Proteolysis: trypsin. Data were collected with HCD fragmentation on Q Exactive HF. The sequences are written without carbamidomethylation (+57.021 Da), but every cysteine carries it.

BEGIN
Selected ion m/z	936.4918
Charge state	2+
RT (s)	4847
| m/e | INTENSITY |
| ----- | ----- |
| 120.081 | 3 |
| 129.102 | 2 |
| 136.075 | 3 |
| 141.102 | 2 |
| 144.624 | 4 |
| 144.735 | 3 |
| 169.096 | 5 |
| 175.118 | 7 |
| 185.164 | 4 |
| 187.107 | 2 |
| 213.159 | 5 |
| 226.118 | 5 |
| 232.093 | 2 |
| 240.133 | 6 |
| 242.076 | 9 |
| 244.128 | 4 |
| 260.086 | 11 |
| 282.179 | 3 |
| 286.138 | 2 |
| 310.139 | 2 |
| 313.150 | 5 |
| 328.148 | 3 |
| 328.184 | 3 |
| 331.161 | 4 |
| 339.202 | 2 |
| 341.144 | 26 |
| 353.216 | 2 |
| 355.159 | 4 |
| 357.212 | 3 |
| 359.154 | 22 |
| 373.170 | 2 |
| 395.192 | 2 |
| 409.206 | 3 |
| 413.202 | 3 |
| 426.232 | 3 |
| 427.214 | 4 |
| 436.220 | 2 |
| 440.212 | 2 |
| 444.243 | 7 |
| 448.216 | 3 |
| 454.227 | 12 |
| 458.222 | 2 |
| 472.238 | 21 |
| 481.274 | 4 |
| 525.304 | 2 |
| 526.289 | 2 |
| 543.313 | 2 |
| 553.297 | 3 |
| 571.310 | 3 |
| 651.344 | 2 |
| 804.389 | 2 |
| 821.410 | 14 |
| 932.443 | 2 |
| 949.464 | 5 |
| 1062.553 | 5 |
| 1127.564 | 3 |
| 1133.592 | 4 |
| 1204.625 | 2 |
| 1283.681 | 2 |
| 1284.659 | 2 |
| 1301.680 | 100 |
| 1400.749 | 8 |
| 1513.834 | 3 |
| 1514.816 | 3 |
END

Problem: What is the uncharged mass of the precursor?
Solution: 1870.969 Da, which is the difference m/z − 1.00728 multiplied by 2.

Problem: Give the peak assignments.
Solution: 175.118 -> y1 +R | 448.216 -> y4 +GTD | 821.410 -> y7 +PYL | 949.464 -> y8 +Q | 1062.553 -> y9 +L | 1133.592 -> y10 +A | 1204.625 -> y11 +A | 1301.680 -> y12 +P | 651.344 -> y12++ | 1400.749 -> y13 +V | 1513.834 -> y14 +L | 260.086 -> b3 +DGS | 359.154 -> b4 +V | 472.238 -> b5 +L | 571.310 -> b6 +V | 804.389 -> y7-NH3 | 932.443 -> y8-NH3 | 1284.659 -> y12-NH3 | 242.076 -> b3-H2O | 341.144 -> b4-H2O | 454.227 -> b5-H2O | 553.297 -> b6-H2O | 232.093 -> a3 | 331.161 -> a4 | 444.243 -> a5 | 543.313 -> a6 | 141.102 -> internal-PA-CO | 169.096 -> internal-PA | 185.164 -> internal-VL-CO | 187.107 -> internal-SV | 213.159 -> internal-VL | 226.118 -> internal-QP | 240.133 -> internal-PAA | 244.128 -> internal-GSV | 339.202 -> internal-LQP | 353.216 -> internal-PAAL | 357.212 -> internal-GSVL | 481.274 -> internal-PAALQ | 136.075 -> imm Y

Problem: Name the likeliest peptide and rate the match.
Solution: DGSVLVPAALQPYLGTDR
How sure: very high

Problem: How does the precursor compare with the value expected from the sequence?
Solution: A theoretical m/z of 936.4967 puts the error at -5.2 ppm.

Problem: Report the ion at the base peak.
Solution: The signal at m/z 1301.680 corresponds to y12, namely the last 12 residues (PAALQPYLGTDR), charge 1+.